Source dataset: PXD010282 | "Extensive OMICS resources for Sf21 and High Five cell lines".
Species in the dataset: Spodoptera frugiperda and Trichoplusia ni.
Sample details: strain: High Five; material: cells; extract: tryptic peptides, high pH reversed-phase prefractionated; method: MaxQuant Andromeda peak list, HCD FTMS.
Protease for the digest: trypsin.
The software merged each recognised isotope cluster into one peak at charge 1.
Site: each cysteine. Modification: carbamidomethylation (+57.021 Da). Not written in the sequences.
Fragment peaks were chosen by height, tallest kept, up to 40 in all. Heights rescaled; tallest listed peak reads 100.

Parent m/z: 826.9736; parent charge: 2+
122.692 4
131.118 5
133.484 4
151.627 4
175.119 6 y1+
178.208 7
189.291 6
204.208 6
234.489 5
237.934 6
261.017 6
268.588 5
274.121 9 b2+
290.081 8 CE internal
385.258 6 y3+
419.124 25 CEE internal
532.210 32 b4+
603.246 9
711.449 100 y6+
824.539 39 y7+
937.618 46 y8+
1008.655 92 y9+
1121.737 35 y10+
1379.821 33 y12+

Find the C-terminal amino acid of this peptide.
R (arginine).

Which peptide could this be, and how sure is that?
ICEEIAIIPTKPLR
Chance of being right: 99%

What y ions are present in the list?
y1, y3, y6, y7, y8, y9, y10 and y12.

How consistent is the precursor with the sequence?
Theory gives m/z 826.9738; the error is then -0.3 ppm.

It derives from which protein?
Small ribosomal subunit protein eS17 (RpS17, Q962R2, Spodoptera frugiperda), residues 34 to 47; the same sequence is also encoded elsewhere (other genes: 1).